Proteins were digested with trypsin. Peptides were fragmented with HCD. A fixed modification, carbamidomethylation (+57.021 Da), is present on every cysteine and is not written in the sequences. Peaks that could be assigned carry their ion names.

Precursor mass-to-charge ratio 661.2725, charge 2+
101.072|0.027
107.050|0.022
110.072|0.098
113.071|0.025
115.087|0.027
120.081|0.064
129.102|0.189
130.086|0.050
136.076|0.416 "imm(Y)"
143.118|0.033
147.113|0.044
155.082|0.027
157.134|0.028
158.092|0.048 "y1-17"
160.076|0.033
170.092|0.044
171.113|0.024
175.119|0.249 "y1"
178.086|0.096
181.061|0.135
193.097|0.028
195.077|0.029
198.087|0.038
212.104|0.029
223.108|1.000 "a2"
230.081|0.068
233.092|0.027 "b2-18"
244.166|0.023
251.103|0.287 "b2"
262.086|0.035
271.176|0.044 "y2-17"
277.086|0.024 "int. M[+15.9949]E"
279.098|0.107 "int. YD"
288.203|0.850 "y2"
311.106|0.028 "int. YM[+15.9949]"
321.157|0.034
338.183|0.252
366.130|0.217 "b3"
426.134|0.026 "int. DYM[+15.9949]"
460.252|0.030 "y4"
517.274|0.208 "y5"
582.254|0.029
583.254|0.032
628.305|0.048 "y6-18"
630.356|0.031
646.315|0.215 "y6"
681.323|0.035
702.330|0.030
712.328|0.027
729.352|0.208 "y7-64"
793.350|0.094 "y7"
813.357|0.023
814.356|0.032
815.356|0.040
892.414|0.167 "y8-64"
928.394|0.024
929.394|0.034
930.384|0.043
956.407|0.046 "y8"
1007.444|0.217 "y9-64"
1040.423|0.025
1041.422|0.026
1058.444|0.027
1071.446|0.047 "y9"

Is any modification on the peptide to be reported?
Yes. Modification(s): oxidation on M5.

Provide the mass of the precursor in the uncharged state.
M = (m/z − 1.00728) × 2 = 1320.530 Da.

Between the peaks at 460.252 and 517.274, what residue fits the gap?
The residue matching the gap of 57.022 is glycine (G), residue mass 57.021.

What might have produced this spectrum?
SYDYM[+15.9949]EGGDIR
Assignment confidence: confident, 99%

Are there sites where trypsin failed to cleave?
Missed cleavages: none.

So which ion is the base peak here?
The signal at m/z 223.108 corresponds to a2, namely the first 2 residues (SY), charge 1+, minus CO.

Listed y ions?
y1, y2, y4, y5, y6, y7, y8 and y9.

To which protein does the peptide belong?
Fibroblast growth factor 7 (FGF7, P21781), residues 55 to 65.